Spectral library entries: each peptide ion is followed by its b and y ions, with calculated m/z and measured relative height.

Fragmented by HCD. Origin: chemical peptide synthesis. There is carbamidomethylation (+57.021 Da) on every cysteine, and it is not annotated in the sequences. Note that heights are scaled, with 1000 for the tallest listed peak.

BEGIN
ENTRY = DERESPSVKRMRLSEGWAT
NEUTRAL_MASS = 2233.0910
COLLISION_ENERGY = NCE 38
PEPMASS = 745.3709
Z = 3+
#MZ,Intensity,annotation
120.066,1000,y1
191.103,421,y2
245.077,183,b2
401.172,259,b7²⁺
401.178,259,b3
530.221,165,b4
592.805,149,b10²⁺
617.253,168,b5
717.388,89,y12²⁺
736.375,115,b12²⁺
801.337,133,b7
809.430,290,y14²⁺
852.946,463,y15²⁺
900.406,103,b8
917.467,472,y16²⁺
929.465,257,b16²⁺
1050.504,151,y9
END

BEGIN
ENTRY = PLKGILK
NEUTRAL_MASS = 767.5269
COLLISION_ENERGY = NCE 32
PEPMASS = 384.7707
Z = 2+
#MZ,Intensity,annotation
147.113,935,y1
211.144,598,b2
260.197,359,y2
336.244,64,y6²⁺
339.239,207,b3
373.281,78,y3
396.261,220,b4
430.302,687,y4
509.345,286,b5
558.397,974,y5
622.429,178,b6
671.481,1000,y6
END

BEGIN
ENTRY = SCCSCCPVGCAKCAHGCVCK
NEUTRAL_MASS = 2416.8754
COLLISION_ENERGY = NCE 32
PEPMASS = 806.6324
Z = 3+
#MZ,Intensity,annotation
147.113,250,y1
248.070,1000,b2
307.143,503,y2
408.101,456,b3
623.264,472,y5
704.291,362,y12²⁺
760.323,261,y6
802.352,957,y14²⁺
882.367,376,y15²⁺
991.391,445,y8
1005.898,732,y17²⁺
1085.914,533,y18²⁺
1407.575,418,y12
END

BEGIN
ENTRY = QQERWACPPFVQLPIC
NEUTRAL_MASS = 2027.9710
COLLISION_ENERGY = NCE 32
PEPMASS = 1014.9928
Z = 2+
#MZ,Intensity,annotation
179.048,281,y1
292.133,120,y2
389.185,1000,y3
502.269,207,y4
528.738,26,b8²⁺
577.264,27,b9²⁺
650.798,197,b10²⁺
700.332,127,b11²⁺
728.347,23,b5
764.362,99,b12²⁺
799.385,96,b6
820.904,68,b13²⁺
959.415,497,b7
1070.570,165,y9
1300.589,94,b10
1399.658,114,b11
1527.716,65,b12
1640.800,157,b13
END

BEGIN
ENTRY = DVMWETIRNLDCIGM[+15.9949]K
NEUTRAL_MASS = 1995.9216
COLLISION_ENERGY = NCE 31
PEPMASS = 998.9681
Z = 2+
#MZ,Intensity,annotation
147.113,323,y1
215.103,384,b2
294.148,190,y2
346.143,308,b3
351.170,494,y3
464.254,118,y4
532.222,112,b4
624.284,173,y5
661.265,69,b5
668.839,77,y11²⁺
687.330,152,b11²⁺
762.313,93,b6
767.345,121,b12²⁺
826.400,162,y13²⁺
891.920,161,y14²⁺
941.455,192,y15²⁺
1031.498,214,b8
1258.625,198,b10
1336.671,99,y11
1373.652,1000,b11
1465.714,143,y12
1533.682,322,b12
1646.766,341,b13
1703.788,218,b14
END

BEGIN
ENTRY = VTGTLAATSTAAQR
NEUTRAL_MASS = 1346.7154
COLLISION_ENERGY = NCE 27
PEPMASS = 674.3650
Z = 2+
#MZ,Intensity,annotation
175.119,32,y1
201.123,135,b2
258.145,19,b3
303.178,35,y2
359.193,132,b4
374.215,61,y3
445.252,63,y4
472.277,73,b5
495.272,22,y10²⁺
543.314,82,b6
545.796,9,y11²⁺
546.299,112,y5
614.351,52,b7
624.831,30,y13²⁺
633.331,277,y6
715.398,11,b8
734.379,558,y7
805.416,834,y8
876.453,1000,y9
989.537,360,y10
1090.585,57,y11
1147.607,268,y12
1248.654,22,y13
END

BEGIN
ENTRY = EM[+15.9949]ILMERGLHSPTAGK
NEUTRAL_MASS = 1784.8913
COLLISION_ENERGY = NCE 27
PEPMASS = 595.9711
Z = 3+
#MZ,Intensity,annotation
147.113,388,y1
204.134,246,y2
237.140,36,y5²⁺
275.171,100,y3
277.085,259,b2
349.185,379,y7²⁺
376.219,39,y4
390.169,94,b3
473.272,672,y5
512.288,313,y10²⁺
545.275,60,b9²⁺
560.304,872,y6
576.810,573,y11²⁺
613.805,202,b10²⁺
642.330,648,y12²⁺
657.321,125,b11²⁺
697.363,300,y7
698.872,931,y13²⁺
755.414,1000,y14²⁺
791.889,53,b14²⁺
820.400,229,b15²⁺
828.932,225,y15²⁺
867.468,67,y9
1089.543,112,b9
END

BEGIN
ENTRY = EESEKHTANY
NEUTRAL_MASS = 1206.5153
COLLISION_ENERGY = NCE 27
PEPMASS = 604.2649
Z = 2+
#MZ,Intensity,annotation
182.081,530,y1
259.092,321,b2
296.124,1000,y2
367.161,128,y3
456.707,166,b8²⁺
513.728,947,b9²⁺
539.744,209,y9²⁺
733.363,244,y6
912.406,449,b8
END

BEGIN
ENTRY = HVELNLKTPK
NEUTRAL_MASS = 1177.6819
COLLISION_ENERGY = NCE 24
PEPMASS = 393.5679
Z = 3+
#MZ,Intensity,annotation
147.113,530,y1
237.135,551,b2
237.158,75,y4²⁺
244.166,671,y2
293.700,175,y5²⁺
297.156,88,b5²⁺
345.213,688,y3
350.721,164,y6²⁺
366.177,829,b3
407.263,250,y7²⁺
417.745,38,b7²⁺
468.269,689,b8²⁺
471.785,438,y8²⁺
473.308,666,y4
479.261,884,b4
516.795,369,b9²⁺
521.319,707,y9²⁺
586.392,505,y5
593.304,1000,b5
700.435,233,y6
706.388,430,b6
813.519,119,y7
834.483,149,b7
END

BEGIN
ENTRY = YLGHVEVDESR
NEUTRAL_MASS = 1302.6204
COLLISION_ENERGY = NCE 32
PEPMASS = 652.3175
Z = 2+
#MZ,Intensity,annotation
175.119,98,y1
262.151,390,y2
277.155,105,b2
334.176,28,b3
391.194,300,y3
457.224,17,b8²⁺
471.235,279,b4
485.733,500,y8²⁺
506.221,149,y4
514.244,787,y9²⁺
521.746,4,b9²⁺
570.303,168,b5
570.786,291,y10²⁺
605.289,255,y5
699.346,71,b6
734.332,944,y6
798.414,35,b7
833.400,1000,y7
913.441,65,b8
970.459,110,y8
1027.480,533,y9
1042.484,50,b9
1129.516,6,b10
1140.564,30,y10
END

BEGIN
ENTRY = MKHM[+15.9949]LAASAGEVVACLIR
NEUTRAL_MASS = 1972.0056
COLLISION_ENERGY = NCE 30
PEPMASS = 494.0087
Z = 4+
#MZ,Intensity,annotation
175.119,108,y1
281.163,43,y4²⁺
288.203,100,y2
316.681,61,y5²⁺
366.215,37,y6²⁺
400.201,32,b7²⁺
401.287,187,y3
443.717,56,b8²⁺
447.893,9,b13³⁺
479.236,96,b9²⁺
507.747,146,b10²⁺
561.318,487,y4
572.268,723,b11²⁺
621.802,287,b12²⁺
632.355,1000,y5
657.321,43,b5
671.336,58,b13²⁺
706.855,17,b14²⁺
728.358,42,b6
731.423,362,y6
799.395,39,b7
830.492,41,y7
886.427,18,b8
957.464,14,b9
1014.486,39,b10
1143.529,112,b11
END